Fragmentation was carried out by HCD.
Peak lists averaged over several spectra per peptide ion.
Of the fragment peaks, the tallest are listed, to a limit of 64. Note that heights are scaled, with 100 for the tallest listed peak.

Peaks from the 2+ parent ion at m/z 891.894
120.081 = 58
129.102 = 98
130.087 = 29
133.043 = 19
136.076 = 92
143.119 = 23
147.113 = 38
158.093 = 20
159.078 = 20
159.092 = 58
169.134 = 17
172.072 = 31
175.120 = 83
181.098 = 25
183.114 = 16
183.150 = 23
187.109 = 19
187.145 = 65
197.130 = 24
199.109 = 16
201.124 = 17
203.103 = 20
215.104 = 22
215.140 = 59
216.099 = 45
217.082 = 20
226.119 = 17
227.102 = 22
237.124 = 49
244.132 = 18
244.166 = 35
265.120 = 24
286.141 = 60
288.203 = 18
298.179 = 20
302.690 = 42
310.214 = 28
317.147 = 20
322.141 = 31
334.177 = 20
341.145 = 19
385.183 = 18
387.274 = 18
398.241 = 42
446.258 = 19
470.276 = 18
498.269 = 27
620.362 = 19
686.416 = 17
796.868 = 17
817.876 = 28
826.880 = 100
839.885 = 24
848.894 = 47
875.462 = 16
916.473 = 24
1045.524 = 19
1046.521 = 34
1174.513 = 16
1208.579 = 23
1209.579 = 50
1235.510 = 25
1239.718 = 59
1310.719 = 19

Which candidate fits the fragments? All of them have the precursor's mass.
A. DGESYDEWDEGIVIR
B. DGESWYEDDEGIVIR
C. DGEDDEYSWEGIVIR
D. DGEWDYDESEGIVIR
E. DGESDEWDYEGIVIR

Select B (DGESWYEDDEGIVIR). Counting the matched b and y ions gives 4 for A, 7 for B, 4 for C, 4 for D and 4 for E.

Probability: 99%
Fragment ions: immonium Y 136.076; y1 175.120; immonium W 159.092; y8 916.473; y10 1208.579; y1-NH3 158.093; y9 1045.524; y2 288.203; y3 387.274; y6 686.416; y13-H2O 2+ 796.868